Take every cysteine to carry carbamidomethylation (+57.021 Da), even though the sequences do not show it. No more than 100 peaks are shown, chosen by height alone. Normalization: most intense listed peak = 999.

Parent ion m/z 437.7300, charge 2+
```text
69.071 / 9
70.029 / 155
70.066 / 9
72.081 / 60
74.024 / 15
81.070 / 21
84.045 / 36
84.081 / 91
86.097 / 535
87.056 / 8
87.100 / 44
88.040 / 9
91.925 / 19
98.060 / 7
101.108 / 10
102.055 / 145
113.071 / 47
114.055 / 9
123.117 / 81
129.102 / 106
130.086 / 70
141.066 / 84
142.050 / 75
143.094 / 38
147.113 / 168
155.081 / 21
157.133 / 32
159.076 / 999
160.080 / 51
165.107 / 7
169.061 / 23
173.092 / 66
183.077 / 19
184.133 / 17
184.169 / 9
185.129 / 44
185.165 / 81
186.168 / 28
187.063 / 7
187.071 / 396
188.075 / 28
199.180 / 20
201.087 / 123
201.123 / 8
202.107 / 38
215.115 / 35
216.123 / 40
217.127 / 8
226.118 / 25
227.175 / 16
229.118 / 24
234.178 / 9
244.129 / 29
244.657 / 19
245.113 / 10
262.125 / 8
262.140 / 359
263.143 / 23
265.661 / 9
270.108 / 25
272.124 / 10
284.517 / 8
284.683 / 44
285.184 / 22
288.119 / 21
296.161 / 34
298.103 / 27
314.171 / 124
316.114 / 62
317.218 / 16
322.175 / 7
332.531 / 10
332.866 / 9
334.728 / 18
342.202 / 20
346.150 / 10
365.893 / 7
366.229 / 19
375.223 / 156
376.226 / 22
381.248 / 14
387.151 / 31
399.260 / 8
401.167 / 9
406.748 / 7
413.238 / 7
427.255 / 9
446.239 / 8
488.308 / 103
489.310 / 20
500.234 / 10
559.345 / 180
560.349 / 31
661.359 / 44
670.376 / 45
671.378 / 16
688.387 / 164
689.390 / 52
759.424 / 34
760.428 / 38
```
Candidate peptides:
#1 N(deam)AEALIDK [confident]
Elemental formula: C37H63N9O15
Theoretical neutral mass: 873.4444 Da
Precursor error: +1.2 ppm
Intensity explained: 78%
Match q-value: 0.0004
Neutral mass: 873.445 Da
Residues the ladder does not order: none
Peak annotations: a2 (159.076) | immonium L/I (86.097) | b2 (187.071) | y2 (262.140) | y5 (559.345) | y1 (147.113) | y6 (688.387) | y3 (375.223) | immonium E (102.055) | int. EAL (314.171) | int. AE (201.087) | y1-H2O (129.102) | y4 (488.308) | immonium K-NH3 (84.081) | y1-NH3 (130.086) | int. AE-CO (173.092) | b3 (316.114) | y6 M+1 (689.390) | a2 M+1 (160.080) | y6-H2O (670.376) | int. AL (185.129) | immonium L/I M+1 (87.100) | immonium E-H2O (84.045) | y7 (759.424) | int. EAL-H2O (296.161) | int. AL-CO (157.133) | y5 M+1 (560.349) | b4 (387.151) | y2-H2O (244.129) | b2 M+1 (188.075) | b3-H2O (298.103) | int. ID (229.118) | y2 M+1 (263.143) | b2-H2O (169.061) | y3 M+1 (376.226) | a3 (288.119) | int. LI-CO (199.180) | y4 M+1 (489.310) | int. LID (342.202) | int. AE-H2O (183.077) | y4++ (244.657) | y6-H2O M+1 (671.378) | int. LI (227.175) | y2-NH3 (245.113) | b5 (500.234) | immonium K (101.108) | int. AEA (272.124) | a1 (88.040) | int. EALI (427.255) | int. ID-CO (201.123) | int. ALID (413.238)

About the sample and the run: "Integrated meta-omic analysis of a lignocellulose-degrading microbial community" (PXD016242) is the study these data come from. The protease used was trypsin. MS instrument: Q Exactive | fragmentation: HCD.